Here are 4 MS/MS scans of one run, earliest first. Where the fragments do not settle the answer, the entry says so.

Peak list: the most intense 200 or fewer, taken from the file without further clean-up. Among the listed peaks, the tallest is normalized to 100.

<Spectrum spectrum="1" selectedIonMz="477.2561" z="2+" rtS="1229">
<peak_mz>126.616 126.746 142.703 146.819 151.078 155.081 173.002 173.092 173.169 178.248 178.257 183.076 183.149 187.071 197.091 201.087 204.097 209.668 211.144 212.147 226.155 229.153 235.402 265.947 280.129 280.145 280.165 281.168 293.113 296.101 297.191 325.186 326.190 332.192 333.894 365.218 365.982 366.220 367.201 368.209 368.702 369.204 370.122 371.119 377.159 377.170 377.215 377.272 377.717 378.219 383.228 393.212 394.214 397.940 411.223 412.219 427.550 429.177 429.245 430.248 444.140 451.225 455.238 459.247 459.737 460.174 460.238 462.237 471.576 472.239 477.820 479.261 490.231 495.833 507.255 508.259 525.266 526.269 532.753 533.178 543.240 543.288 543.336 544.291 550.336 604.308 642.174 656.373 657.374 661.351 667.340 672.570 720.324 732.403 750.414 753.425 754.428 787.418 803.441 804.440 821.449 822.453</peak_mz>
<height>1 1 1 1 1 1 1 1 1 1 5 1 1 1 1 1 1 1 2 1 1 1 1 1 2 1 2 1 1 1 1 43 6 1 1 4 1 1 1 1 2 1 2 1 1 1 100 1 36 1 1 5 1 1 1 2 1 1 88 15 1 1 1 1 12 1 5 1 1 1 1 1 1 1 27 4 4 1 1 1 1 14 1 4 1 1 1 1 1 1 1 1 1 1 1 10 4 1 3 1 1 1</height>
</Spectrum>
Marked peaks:
mz,ion
204.097,y2 +AN
332.192,y3 +K
429.245,y4 +P
543.288,y5 +N
656.373,y6 +L
753.425,y7 +P
377.215,y7(2+)
201.087,b2 +EA
411.223,b4 +PL
525.266,b5 +N
750.414,b7 +PK
821.449,b8 +A
187.071,y2-NH3
412.219,y4-NH3
368.702,y7-NH3(2+)
183.076,b2-H2O
280.129,b3-H2O
393.212,b4-H2O
507.255,b5-H2O
604.308,b6-H2O
732.403,b7-H2O
367.201,b7-NH3(2+)
803.441,b8-H2O
173.092,a2
383.228,a4
183.149,internal PL-CO
211.144,internal PL
226.155,internal PK
297.191,internal PKA
325.186,internal PLN
550.336,internal PLNPK
212.147,internal PL M+1
326.190,internal PLN M+1
369.204,y7-NH3(2+) M+1
377.717,y7(2+) M+1
378.219,y7(2+) M+2
394.214,b4-H2O M+1
430.248,y4 M+1
508.259,b5-H2O M+1
526.269,b5 M+1
544.291,y5 M+1
657.374,y6 M+1
754.428,y7 M+1
804.440,b8-H2O M+1
822.453,b8 M+1
Leading candidate: EAPLNPKAN
ID confidence: confident
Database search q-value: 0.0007
Stretches of unproven order: E1-A2

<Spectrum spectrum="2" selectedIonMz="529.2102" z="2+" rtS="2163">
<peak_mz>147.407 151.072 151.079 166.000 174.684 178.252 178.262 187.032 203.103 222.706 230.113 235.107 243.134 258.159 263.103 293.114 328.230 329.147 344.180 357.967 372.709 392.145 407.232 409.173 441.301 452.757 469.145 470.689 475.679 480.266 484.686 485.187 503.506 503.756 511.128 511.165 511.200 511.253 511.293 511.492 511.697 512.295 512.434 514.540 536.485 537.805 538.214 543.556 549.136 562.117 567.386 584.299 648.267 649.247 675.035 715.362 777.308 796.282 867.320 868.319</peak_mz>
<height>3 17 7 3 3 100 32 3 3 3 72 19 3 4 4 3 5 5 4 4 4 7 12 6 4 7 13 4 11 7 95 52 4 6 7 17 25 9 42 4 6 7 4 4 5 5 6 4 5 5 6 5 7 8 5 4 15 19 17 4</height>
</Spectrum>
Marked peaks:
mz,ion
409.173,y4
538.214,y5 +E
263.103,b2 +DF
392.145,b3 +E
649.247,b5 +QE
796.282,b6 +M(ox)
867.320,b7 +A
648.267,y6-H2O
777.308,y7-H2O
235.107,a2
868.319,b7 M+1
Leading candidate: DFEQEM(ox)ATA
ID confidence: confident
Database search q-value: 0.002
Stretches of unproven order: D1-F2, T8-A9

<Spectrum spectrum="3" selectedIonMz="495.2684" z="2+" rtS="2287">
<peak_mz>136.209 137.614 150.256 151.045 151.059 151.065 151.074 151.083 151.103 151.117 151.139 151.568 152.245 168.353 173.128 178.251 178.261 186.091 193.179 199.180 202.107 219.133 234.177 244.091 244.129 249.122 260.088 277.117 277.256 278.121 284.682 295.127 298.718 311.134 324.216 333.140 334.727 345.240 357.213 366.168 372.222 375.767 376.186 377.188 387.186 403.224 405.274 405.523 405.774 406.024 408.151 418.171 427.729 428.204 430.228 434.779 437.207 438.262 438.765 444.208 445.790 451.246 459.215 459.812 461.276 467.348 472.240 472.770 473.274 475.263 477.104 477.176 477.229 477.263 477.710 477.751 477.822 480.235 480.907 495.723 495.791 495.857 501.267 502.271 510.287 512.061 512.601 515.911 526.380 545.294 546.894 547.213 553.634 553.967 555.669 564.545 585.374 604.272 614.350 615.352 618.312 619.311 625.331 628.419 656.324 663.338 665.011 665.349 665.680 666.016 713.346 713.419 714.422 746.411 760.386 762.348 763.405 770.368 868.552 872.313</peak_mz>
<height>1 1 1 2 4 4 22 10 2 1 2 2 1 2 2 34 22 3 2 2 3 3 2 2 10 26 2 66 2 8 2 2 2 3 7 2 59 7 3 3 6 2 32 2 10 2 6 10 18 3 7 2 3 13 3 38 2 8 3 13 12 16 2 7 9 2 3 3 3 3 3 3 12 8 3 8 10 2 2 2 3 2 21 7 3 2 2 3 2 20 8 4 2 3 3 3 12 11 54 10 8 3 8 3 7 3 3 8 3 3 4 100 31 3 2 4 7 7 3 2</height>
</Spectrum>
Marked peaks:
mz,ion
244.129,y2 +PQ
372.222,y3 +K
501.267,y4 +E
614.350,y5 +I
713.419,y6 +V
357.213,y6(2+)
277.117,b2 +FE
376.186,b3 +V
618.312,b5 +IE
746.411,b6 +K
249.122,a2
278.121,b2 M+1
377.188,b3 M+1
502.271,y4 M+1
615.352,y5 M+1
619.311,b5 M+1
714.422,y6 M+1
Leading candidate: FEVIEKPQ
ID confidence: probable
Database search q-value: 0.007
Protein's organism: Homo sapiens
Stretches of unproven order: F1-E2, P7-Q8

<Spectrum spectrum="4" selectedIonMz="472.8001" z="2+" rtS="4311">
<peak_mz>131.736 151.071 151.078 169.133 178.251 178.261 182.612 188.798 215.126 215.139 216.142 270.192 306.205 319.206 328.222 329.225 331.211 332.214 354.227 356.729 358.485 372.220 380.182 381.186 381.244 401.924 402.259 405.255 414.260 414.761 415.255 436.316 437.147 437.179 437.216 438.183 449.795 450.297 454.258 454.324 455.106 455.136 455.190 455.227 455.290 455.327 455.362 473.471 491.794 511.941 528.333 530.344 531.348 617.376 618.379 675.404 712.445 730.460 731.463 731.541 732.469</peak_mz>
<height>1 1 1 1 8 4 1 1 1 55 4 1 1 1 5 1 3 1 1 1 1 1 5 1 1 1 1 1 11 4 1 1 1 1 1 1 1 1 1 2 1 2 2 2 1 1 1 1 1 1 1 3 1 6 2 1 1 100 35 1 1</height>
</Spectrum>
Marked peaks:
mz,ion
215.139,y2 +PV
328.222,y3 +L
415.255,y4 +S
528.333,y5 +L
675.404,y6 +F
270.192,b2 +RL
530.344,b4 +FL
617.376,b5 +S
730.460,b6 +L
414.260,b7(2+) +P
712.445,b6-H2O
356.729,b6-H2O(2+)
405.255,b7-H2O(2+)
216.142,y2 M+1
329.225,y3 M+1
414.761,b7(2+) M+1
531.348,b4 M+1
618.379,b5 M+1
731.463,b6 M+1
732.469,b6 M+2
Leading candidate: RLFLSLPV
ID confidence: likely
Other candidates: FLRLSLPV (unlikely)

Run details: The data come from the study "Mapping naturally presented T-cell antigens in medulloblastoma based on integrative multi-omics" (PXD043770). Taxon: Homo sapiens. Conditions of this sample: material: brain tumor tissue; clinical group: medulloblastoma; extract: HLA class I immunoprecipitation (W6/32). The spectra come from peptides that were not subjected to protease digestion. Mass spectrometer: Orbitrap Fusion Lumos. Fragmentation method: CID.